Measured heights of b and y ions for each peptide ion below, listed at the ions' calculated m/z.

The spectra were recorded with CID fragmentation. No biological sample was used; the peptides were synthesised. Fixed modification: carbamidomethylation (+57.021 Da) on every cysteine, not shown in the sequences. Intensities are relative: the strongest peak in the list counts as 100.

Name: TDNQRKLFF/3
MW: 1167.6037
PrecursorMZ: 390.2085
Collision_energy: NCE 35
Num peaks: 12
166.086 14 y1
217.082 8 b2
313.155 5 y2
355.721 1 y5++
372.193 2 b6++
419.750 10 y6++
428.735 2 b7++
459.183 1 b4
476.772 57 y7++
502.270 23 b8++
534.285 100 y8++
554.334 1 y4

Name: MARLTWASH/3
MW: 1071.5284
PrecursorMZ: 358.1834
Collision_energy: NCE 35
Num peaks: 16
156.077 3 y1
203.085 2 b2
236.639 1 b4++
243.109 3 y2
250.616 6 y4++
287.163 10 b5++
301.140 2 y5++
314.146 15 y3
380.202 7 b6++
415.721 2 b7++
435.733 13 y7++
459.237 1 b8++
471.251 100 y8++
472.270 44 b4
500.225 15 y4
573.318 6 b5

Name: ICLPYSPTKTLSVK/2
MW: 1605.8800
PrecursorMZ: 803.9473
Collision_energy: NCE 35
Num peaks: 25
246.181 2 y2
274.122 14 b2
333.213 2 y3
387.206 10 b3
388.747 2 y7++
446.297 1 y4
480.790 2 y9++
547.345 3 y5
562.322 2 y10++
610.848 45 y11++
647.322 2 b5
667.390 33 y12++
675.440 2 y6
734.354 3 b6
747.405 15 y13++
776.488 2 y7
873.540 22 y8
960.572 16 y9
1123.636 8 y10
1161.597 1 b10
1220.688 100 y11
1274.681 3 b11
1333.773 12 y12
1361.713 2 b12
1460.782 5 b13

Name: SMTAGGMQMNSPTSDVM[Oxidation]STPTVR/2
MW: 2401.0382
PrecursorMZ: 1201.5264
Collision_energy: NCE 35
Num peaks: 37
472.288 67 y4
505.208 2 b6
573.336 13 y5
636.248 3 b7
653.819 2 y12++
660.367 23 y6
764.307 9 b8
807.403 28 y7
819.877 3 y15++
883.906 1 y16++
895.347 13 b9
906.471 19 y8
949.426 4 y17++
977.937 5 y18++
1006.448 21 y19++
1009.390 13 b10
1021.498 20 y9
1041.966 19 y20++
1092.490 26 y21++
1096.422 28 b11
1108.530 20 y10
1158.010 4 y22++
1209.578 2 y11
1294.522 7 b13
1306.631 100 y12
1381.554 3 b14
1393.663 50 y13
1496.581 10 b15
1507.706 37 y14
1595.650 9 b16
1638.746 27 y15
1742.685 11 b17
1766.805 13 y16
1829.717 5 b18
1897.845 2 y17
1930.765 25 b19
1954.867 2 y18

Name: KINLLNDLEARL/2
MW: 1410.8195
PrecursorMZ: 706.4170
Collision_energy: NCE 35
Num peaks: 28
242.186 4 b2
288.203 4 y2
356.229 3 b3
358.701 2 y6++
359.240 29 y3
462.779 1 b8++
469.313 7 b4
472.264 32 y8++
488.283 12 y4
527.301 3 b9++
528.806 2 y9++
562.819 2 b10++
582.397 19 b5
585.828 11 y10++
601.367 40 y5
640.870 100 b11++
642.370 11 y11++
716.394 13 y6
811.467 25 b7
830.437 52 y7
924.551 5 b8
943.521 50 y8
1053.594 22 b9
1056.605 22 y9
1124.631 4 b10
1170.648 50 y10
1280.732 2 b11
1283.732 21 y11